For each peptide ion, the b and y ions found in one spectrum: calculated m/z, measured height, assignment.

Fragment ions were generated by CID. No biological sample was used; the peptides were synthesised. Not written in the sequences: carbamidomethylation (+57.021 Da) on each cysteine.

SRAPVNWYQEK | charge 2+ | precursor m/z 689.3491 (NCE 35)
244.140 28 b2
256.153 2 b5^2
276.155 17 y2
313.174 3 b6^2
315.178 12 b3
377.182 2 y5^2
404.214 15 y3
406.214 9 b7^2
412.230 4 b4
434.203 2 y6^2
487.746 13 b8^2
511.299 44 b5
532.264 12 y8^2
567.277 51 y4
616.296 13 b10^2
625.342 72 b6
753.357 25 y5
811.421 89 b7
867.400 32 y6
966.468 5 y7
974.484 100 b8
1063.521 38 y8
1102.543 77 b9
1134.558 41 y9
1231.585 72 b10

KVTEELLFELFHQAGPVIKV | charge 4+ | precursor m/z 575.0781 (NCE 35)
165.113 1 b3^2
180.136 1 y3^2
228.171 1 b2
246.181 1 y2
278.197 9 y5^2
294.155 1 b5^2
316.859 1 y9^3
329.218 1 b3
342.226 1 y7^2
350.697 2 b6^2
359.265 2 y3
403.577 1 y11^3
406.255 1 y8^2
407.239 7 b7^2
446.591 2 y12^3
458.261 3 b4
458.334 3 y4
474.785 5 y9^2
480.774 4 b8^2
496.270 50 b12^3
545.295 10 b9^2
548.319 25 y10^2
555.386 13 y5
562.635 3 b14^3
571.003 1 y15^3
581.642 1 b15^3
587.304 8 b5
601.837 13 b10^2
604.861 15 y11^2
612.408 6 y6
657.031 1 y17^3
669.382 43 y12^2
675.371 3 b11^2
683.445 1 y7
684.710 2 b18^3
690.714 1 y18^3
700.388 32 b6
723.737 1 y19^3
727.409 7 b19^3
742.917 100 y13^2
743.901 31 b12^2
799.459 17 y14^2
807.930 11 b13^2
811.504 1 y8
813.472 23 b7
843.448 5 b14^2
856.001 1 y15^2
871.959 19 b15^2
920.486 1 b16^2
920.522 1 y16^2
948.562 1 y9
960.540 2 b8
970.020 2 b17^2
985.043 1 y17^2
1026.562 2 b18^2
1035.567 1 y18^2
1089.583 3 b9
1090.609 2 b19^2
1095.631 1 y10
1202.667 1 b10
1349.735 1 b11
1486.794 1 b12

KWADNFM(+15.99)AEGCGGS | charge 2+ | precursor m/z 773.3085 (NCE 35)
315.182 5 b2
380.123 7 y4
386.219 9 b3
437.145 31 y5
455.200 2 b7^2
501.246 12 b4
555.240 7 b9^2
566.188 18 y6
583.750 3 b10^2
615.289 9 b5
637.225 35 y7
663.766 34 b11^2
692.276 19 b12^2
720.787 100 b13^2
762.357 13 b6
784.260 12 y8
909.392 48 b7
931.328 12 y9
980.429 42 b8
1045.371 14 y10
1109.472 84 b9
1160.398 13 y11
1166.494 15 b10
1231.435 6 y12
1326.524 11 b11
1383.546 1 b12
1417.515 4 y13

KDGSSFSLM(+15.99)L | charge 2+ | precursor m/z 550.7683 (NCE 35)
238.111 1 b5^2
244.129 2 b2
279.137 38 y2
301.151 1 b3
355.161 1 b7^2
388.183 4 b4
392.221 12 y3
411.703 4 b8^2
475.215 10 b5
479.253 23 y4
485.221 100 b9^2
622.283 33 b6
626.322 7 y5
709.315 13 b7
713.354 5 y6
800.386 1 y7
822.399 61 b8
857.407 2 y8
969.435 26 b9
972.434 1 y9

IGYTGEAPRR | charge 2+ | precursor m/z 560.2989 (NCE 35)
171.113 1 b2
175.119 24 y1
314.680 2 y5^2
331.220 2 y2
334.176 8 b3
343.191 16 y6^2
393.714 24 y7^2
428.273 27 y3
435.224 8 b4
473.243 3 b9^2
475.246 42 y8^2
492.245 4 b5
499.310 100 y4
503.757 52 y9^2
621.288 19 b6
628.353 6 y5
685.374 20 y6
692.325 6 b7
786.422 11 y7
789.378 1 b8
945.479 51 b9
949.485 2 y8
1006.506 4 y9

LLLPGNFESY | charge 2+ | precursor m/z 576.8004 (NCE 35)
182.081 4 y1
227.175 26 b2
269.113 5 y2
340.259 37 b3
398.156 2 y3
437.312 1 b4
494.334 2 b5
545.224 11 y4
608.377 11 b6
659.267 1 y5
716.289 1 y6
755.445 5 b7
813.341 100 y7
884.488 7 b8
926.425 1 y8
971.520 9 b9
1039.510 1 y9

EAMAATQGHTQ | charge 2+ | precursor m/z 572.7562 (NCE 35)
201.087 6 b2
248.124 5 y2
332.127 11 b3
336.159 1 y6^2
371.678 1 y7^2
385.183 53 y3
403.165 10 b4
407.196 7 y8^2
442.204 50 y4
449.198 1 b9^2
472.716 38 y9^2
474.202 18 b5
499.722 5 b10^2
508.235 4 y10^2
570.263 1 y5
575.249 1 b6
671.311 100 y6
703.308 14 b7
742.348 73 y7
760.329 3 b8
813.385 43 y8
897.388 5 b9
944.425 10 y9
998.436 6 b10
1015.463 1 y10

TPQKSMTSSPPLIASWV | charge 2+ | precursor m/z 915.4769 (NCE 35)
304.166 4 y2
327.166 3 b3
391.198 3 y3
431.210 2 b8^2
455.261 4 b4
462.235 3 y4
523.253 2 b10^2
542.293 4 b5
575.319 7 y5
628.321 6 b12^2
673.334 9 b6
684.863 6 b13^2
688.403 4 y6
720.382 11 b14^2
752.397 6 y14^2
763.898 9 b15^2
774.381 17 b7
785.456 30 y7
816.427 14 y15^2
856.937 30 b16^2
861.413 17 b8
882.508 100 y8
948.445 79 b9
969.540 7 y9
1045.498 6 b10
1056.572 9 y10
1142.551 5 b11
1157.620 9 y11
1255.635 25 b12
1288.661 5 y12
1368.719 28 b13
1375.693 4 y13
1439.756 15 b14
1503.788 3 y14
1526.788 12 b15
1712.868 1 b16

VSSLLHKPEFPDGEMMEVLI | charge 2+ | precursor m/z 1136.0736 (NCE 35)
344.254 1 y3
387.224 1 b4
473.297 1 y4
500.308 1 b5
604.337 1 y5
618.343 1 b11^2
637.367 9 b6
675.856 1 b12^2
735.378 1 y6
765.462 14 b7
768.888 2 b14^2
817.894 1 y14^2
834.409 5 b15^2
862.515 2 b8
864.421 1 y7
886.423 3 y15^2
899.929 7 b16^2
921.442 5 y8
942.965 1 y16^2
964.450 44 b17^2
991.557 8 b9
1013.984 55 b18^2
1036.469 2 y9
1043.023 3 y18^2
1070.526 100 b19^2
1086.539 1 y19^2
1138.625 3 b10
1235.678 2 b11
1280.590 4 y11
1350.705 18 b12
1407.727 1 b13
1409.633 1 y12
1506.685 12 y13
1536.769 5 b14
1634.780 6 y14
1667.810 3 b15
1771.839 3 y15
1798.850 2 b16
1884.923 1 y16
1927.893 1 b17

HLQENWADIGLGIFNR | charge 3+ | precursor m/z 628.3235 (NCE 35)
190.108 1 b3^2
251.150 2 b2
254.629 2 b4^2
275.161 1 y4^2
289.162 11 y2
360.214 6 y6^2
379.209 4 b3
388.724 3 y7^2
404.690 3 b6^2
436.230 39 y3
440.209 10 b7^2
445.266 7 y8^2
502.780 5 y9^2
508.251 4 b4
538.298 21 y10^2
549.314 30 y4
554.265 28 b9^2
582.775 57 b10^2
606.336 100 y5
622.294 28 b5
639.317 26 b11^2
667.828 27 b12^2
688.359 3 y12^2
719.420 11 y6
724.370 66 b13^2
776.441 29 y7
797.904 15 b14^2
808.374 5 b6
816.910 5 y14^2
854.926 8 b15^2
873.452 1 y15^2
879.411 4 b7
889.525 4 y8
994.438 15 b8
1004.552 5 y9
1075.589 1 y10
1107.522 4 b9
1164.543 8 b10
1277.627 1 b11
1334.649 2 b12

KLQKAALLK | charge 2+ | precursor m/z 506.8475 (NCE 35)
147.113 2 y1
242.186 3 b2
258.181 1 y5^2
260.197 3 y2
285.192 1 b5^2
320.711 1 b6^2
322.229 1 y6^2
370.245 6 b3
373.281 2 y3
377.253 4 b7^2
386.258 4 y7^2
433.795 6 b8^2
442.800 18 y8^2
444.318 4 y4
498.340 100 b4
515.355 3 y5
569.377 3 b5
640.414 2 b6
643.450 7 y6
753.498 9 b7
771.509 10 y7
866.582 14 b8
884.593 14 y8

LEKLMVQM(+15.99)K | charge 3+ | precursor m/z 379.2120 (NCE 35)
147.113 1 y1
186.118 1 b3^2
211.607 3 y3^2
243.134 15 b2
261.141 8 y4^2
294.148 13 y2
308.180 5 b5^2
326.661 4 y5^2
357.715 58 b6^2
371.229 11 b3
383.204 1 y6^2
421.744 1 b7^2
422.207 17 y3
447.251 69 y7^2
484.313 5 b4
495.262 2 b8^2
511.772 100 y8^2
521.275 23 y4
615.353 9 b5
652.316 4 y5
714.422 2 b6
765.400 8 y6
842.480 1 b7